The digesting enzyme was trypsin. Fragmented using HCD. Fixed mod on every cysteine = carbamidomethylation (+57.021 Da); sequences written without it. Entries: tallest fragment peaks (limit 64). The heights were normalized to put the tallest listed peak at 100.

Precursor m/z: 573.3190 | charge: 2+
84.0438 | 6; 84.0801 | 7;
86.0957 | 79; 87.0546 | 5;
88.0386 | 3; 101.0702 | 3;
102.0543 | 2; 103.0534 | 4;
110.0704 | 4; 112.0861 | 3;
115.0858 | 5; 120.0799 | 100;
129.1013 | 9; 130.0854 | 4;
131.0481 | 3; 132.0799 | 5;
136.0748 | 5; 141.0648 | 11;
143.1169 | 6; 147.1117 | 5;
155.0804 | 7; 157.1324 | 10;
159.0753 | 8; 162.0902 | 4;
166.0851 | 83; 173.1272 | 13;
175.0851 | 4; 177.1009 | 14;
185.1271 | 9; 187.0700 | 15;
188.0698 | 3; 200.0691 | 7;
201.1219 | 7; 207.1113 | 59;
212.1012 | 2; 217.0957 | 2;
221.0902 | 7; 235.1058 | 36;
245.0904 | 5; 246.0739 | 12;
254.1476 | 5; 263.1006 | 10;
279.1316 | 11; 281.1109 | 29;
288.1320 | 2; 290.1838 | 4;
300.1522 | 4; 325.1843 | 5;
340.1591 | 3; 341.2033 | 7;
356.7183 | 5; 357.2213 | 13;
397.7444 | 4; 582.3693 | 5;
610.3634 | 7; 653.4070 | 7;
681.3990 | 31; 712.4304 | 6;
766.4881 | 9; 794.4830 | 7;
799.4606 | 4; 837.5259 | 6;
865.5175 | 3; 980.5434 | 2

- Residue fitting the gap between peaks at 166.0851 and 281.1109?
  The peaks are 115.0258 apart, matching aspartate (D) with residue mass 115.0269.

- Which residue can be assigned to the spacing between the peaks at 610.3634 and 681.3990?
  That is a gap of 71.0356, so it matches alanine (A) (residue mass 71.0371).

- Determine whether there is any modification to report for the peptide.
  No reportable modification.

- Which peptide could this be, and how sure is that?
  SLRPGVAIADF
Est. probability: 0.99

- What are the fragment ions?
  y1 +F 166.0851; y2 +D 281.1109; b2 +SL 201.1219; b3 +R 357.2213; b6 +PGV 610.3634; b7 +A 681.3990; b7++ 341.2033; b8 +I 794.4830; b8++ 397.7444; b9 +A 865.5175; b10 +D 980.5434; y2-H2O 263.1006; a2 173.1272; a6 582.3693; a7 653.4070; a8 766.4881; a9 837.5259; internal-PG 155.0804; internal-AI-CO 157.1324; internal-AD-CO 159.0753; internal-AI 185.1271; internal-AD 187.0700; internal-PGV 254.1476; internal-IAD 300.1522; internal-PGVA 325.1843; L/I immonium 86.0957; D immonium 88.0386; R-NH3 immonium 112.0861; F immonium 120.0799

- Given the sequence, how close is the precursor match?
  The theoretical m/z is 573.3193, which gives an error of -0.5 ppm.

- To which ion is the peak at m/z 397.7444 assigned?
  The identity of the m/z 397.7444 peak is b8++: the first 8 residues (SLRPGVAI), charge 2+.